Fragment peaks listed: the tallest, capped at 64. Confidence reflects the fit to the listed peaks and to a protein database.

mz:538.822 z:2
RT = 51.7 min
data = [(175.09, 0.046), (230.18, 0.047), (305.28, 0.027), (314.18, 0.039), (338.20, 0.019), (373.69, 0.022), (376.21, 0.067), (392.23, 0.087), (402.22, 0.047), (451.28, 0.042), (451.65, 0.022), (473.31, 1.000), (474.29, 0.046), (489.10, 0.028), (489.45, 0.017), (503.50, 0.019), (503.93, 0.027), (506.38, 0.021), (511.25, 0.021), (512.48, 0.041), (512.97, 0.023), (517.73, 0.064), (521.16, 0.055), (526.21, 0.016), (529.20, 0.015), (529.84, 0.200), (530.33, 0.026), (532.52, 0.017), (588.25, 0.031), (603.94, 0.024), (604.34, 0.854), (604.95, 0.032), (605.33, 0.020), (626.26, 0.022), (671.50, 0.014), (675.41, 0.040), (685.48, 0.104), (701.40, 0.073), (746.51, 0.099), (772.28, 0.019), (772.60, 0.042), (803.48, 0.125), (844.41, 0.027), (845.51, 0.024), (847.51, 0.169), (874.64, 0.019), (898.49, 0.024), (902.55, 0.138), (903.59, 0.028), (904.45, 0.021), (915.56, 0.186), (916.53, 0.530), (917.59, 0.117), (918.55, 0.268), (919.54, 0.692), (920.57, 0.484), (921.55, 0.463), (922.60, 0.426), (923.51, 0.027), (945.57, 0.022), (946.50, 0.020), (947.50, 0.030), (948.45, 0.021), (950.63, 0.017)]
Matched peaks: 175.09 is y1 +R; 402.22 is y4 +AGV; 473.31 is y5 +A; 588.25 is y6 +D; 701.40 is y7 +L; 376.21 is b1 +[TMTpro]-A; 604.34 is b3 +LD; 675.41 is b4 +A; 746.51 is b5 +A; 803.48 is b6 +G; 902.55 is b7 +V; 314.18 is y3-NH3; 529.84 is precursor-H2O++; 474.29 is y5 M+1; 903.59 is b7 M+1
Rank 1: [TMTpro]-ALDAAGVR [high]
PTMs: a TMTpro tag on the N-terminus | Theoretical neutral mass: 1075.6310 Da | Share of listed intensity explained: 39% | Species: Streptomyces formicae | Observed mass: 1075.629 Da | Order not fixed by the main ion series: none

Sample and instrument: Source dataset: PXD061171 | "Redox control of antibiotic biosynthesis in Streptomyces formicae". The sample comes from Streptomyces formicae. Cleaved with trypsin. Acquisition: CID on Orbitrap Eclipse. Fragments were measured at unit resolution, so match them within 0.5 m/z.